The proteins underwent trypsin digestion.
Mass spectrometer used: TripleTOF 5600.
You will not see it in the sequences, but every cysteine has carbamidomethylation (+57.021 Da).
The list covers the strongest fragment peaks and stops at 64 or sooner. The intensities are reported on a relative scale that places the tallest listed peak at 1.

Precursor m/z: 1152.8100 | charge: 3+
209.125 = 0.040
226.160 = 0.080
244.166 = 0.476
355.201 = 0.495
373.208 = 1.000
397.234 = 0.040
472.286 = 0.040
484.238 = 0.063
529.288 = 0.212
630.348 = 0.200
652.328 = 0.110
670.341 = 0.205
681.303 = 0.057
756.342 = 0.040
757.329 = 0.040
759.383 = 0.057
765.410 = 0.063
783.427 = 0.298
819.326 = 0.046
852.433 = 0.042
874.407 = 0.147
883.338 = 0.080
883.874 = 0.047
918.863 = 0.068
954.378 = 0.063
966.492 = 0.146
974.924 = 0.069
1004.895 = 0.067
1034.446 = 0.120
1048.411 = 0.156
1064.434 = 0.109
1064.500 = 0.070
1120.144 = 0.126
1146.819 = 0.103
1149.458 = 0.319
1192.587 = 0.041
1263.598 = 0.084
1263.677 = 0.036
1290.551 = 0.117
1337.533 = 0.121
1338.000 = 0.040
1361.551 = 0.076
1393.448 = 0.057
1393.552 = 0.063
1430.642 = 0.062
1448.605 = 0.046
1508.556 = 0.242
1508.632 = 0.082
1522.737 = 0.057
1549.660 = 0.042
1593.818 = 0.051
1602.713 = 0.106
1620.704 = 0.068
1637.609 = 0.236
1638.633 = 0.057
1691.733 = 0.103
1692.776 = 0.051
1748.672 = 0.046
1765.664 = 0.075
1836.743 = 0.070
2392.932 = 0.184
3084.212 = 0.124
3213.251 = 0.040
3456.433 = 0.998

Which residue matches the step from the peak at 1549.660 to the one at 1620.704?
The spacing comes out at 71.044. That corresponds to alanine (A), residue mass 71.037.

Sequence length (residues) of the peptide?
Its length is 32 residues.

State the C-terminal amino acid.
Lysine (K).

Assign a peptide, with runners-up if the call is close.
APDLSSVIS[Phospho]NPEASTAAQEDDEDCDETGVEPK (98%)

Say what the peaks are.
244.166 y2, 355.201 y3-18, 373.208 y3, 472.286 y4, 484.238 b5, 529.288 y5, 630.348 y6, 652.328 b7-18, 670.341 b7, 759.383 y7, 765.410 b8-18, 783.427 b8, 819.326 y14^2, 852.433 b9-98, 874.407 y8, 883.338 y15^2, 918.863 y16^2, 954.378 y17^2, 966.492 b10-98, 1004.895 y18^2, 1034.446 y9, 1048.411 y19^2, 1120.144 precursor-98^3, 1146.819 precursor-18^3, 1149.458 y10, 1192.587 b12-98, 1263.598 b13-98, 1290.551 b12, 1393.552 y12, 1430.642 b14-18, 1448.605 b14, 1508.556 y13, 1522.737 b16-98, 1549.660 b15, 1602.713 b16-18, 1620.704 b16, 1637.609 y14, 1691.733 b17, 1748.672 y15-17, 1765.664 y15, 1836.743 y16, 2392.932 y22, 3084.212 b29, 3213.251 b30